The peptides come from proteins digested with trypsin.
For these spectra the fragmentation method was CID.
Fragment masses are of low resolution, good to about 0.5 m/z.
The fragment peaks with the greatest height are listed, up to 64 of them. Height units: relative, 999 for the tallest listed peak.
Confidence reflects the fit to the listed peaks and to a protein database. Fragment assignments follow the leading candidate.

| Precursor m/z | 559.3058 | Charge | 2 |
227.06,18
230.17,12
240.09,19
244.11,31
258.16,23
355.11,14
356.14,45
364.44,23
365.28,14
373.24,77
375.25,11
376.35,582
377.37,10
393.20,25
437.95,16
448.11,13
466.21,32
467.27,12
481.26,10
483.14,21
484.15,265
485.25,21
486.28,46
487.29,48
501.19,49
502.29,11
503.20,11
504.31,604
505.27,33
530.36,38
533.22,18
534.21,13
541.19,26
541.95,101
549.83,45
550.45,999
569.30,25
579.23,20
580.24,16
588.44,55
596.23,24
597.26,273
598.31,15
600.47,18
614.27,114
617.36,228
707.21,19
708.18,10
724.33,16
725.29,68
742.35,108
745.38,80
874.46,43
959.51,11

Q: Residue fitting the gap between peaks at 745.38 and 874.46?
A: Here the gap is 129.08, a match for glutamate (E) with its residue mass of 129.04.

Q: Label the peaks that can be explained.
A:
y1	376.35
y2	504.31
y3	617.36
y4	745.38
y5	874.46
b2	244.11
b4	501.19
b5	614.27
b6	742.35
y2-NH3	487.29
b3-NH3	356.14
b4-H2O	483.14
b4-NH3	484.15
b5-H2O	596.23
b5-NH3	597.26
b6-NH3	725.29
p-H2O²⁺	550.45
y1 M+1	377.37
b4-NH3 M+1	485.25
b4 M+1	502.29
y2 M+1	505.27
b5-NH3 M+1	598.31

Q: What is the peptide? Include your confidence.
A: QDEQLQK[+229.1629]
Match probability: 99%
Other contenders: -

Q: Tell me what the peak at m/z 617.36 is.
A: The peak at m/z 617.36 is y3: the last 3 residues (LQK), charge 1+.

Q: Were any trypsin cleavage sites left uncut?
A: No site was missed.

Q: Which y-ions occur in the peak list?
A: y1, y2, y3, y4 and y5.

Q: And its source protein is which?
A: Clathrin light chain A (CLTA, P09496, Homo sapiens), residues 150 to 156; number of other genes with the same peptide: 1.